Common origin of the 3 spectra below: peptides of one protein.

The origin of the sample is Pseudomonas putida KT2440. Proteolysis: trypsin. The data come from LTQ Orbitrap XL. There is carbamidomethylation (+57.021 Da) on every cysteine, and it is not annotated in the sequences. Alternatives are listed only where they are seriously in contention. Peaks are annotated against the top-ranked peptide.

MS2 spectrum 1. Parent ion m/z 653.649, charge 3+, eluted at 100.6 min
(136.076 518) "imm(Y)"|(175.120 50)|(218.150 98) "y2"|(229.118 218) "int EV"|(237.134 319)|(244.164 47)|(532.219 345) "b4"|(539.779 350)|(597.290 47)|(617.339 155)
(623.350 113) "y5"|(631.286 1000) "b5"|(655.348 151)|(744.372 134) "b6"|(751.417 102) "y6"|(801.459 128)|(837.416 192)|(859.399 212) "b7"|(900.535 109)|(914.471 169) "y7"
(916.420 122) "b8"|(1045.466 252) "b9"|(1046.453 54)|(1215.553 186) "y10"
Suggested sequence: RMDEVIDGEYQNYKAK
Confidence in the match: 0.99
Could also be: none close

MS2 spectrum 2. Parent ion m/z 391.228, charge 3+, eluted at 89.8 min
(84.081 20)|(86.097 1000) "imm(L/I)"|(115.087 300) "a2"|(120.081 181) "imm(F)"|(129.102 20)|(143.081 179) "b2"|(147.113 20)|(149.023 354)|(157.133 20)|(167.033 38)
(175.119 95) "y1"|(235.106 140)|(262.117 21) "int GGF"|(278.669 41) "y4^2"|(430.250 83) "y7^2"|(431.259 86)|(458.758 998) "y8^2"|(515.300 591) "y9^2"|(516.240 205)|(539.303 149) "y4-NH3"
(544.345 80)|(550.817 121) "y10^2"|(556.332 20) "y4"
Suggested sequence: AALGGFVPQRR
Confidence in the match: 0.99
Could also be: none close

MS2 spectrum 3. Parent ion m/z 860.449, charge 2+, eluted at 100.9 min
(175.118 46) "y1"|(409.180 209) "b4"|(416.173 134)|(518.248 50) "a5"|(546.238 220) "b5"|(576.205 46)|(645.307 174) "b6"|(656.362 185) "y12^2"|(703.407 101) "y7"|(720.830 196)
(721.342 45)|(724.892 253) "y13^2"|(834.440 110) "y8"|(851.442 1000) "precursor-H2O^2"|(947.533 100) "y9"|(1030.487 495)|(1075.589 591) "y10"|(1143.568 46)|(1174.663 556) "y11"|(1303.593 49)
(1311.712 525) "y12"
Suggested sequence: EAAHHVQLMGSGTILR
Confidence in the match: 0.99
Could also be: none close
Apparently also in the isolation window: FMHCLPAFHNSETK (2+, m/z 859.90): b3 416.17, b4 576.21, y9 1030.49, y10 1143.57

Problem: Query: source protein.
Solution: Pyruvate dehydrogenase E1 component (aceE, Q88QZ5).

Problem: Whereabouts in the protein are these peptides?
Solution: RMDEVIDGEYQNYKAK (308-323), AALGGFVPQRR (449-459), EAAHHVQLMGSGTILR (714-729).

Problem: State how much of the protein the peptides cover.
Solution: 43 of its 881 residues (5%).